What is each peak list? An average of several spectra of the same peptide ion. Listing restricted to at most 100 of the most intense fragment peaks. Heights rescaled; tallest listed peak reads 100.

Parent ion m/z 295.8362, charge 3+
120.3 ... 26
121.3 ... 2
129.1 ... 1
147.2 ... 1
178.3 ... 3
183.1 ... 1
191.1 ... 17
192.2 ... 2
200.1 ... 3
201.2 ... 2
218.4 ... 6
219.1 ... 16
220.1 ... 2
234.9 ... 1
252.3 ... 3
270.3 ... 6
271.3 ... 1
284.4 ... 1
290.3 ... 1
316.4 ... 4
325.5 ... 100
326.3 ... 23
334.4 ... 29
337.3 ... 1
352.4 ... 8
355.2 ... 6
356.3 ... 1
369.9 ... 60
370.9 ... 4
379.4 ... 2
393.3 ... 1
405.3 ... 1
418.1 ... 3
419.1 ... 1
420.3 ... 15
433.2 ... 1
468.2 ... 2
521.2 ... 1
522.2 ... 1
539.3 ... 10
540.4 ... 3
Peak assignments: 369.9 y7++ | 334.4 y6++ | 191.1 a2+ | 219.1 b2+ | 539.3 y5+ | 270.3 y5++ | 355.2 y3+ | 200.1 y2-H2O+ | 540.4 y5+ M+1 | 418.1 b4+ | 468.2 y4+ | 356.3 y3+ M+1
Call: FAQAIHAK (0.99)
Backbone bonds with an ion: 5 of 7 | Protein: Isocitrate lyase (aceA, P0A9G6) | Position in protein: 301-308 | Taxon: Escherichia coli

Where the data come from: Sample source (organism): Escherichia coli. Peptides were fragmented with CID. Expect fragment mass errors of up to 0.5 m/z.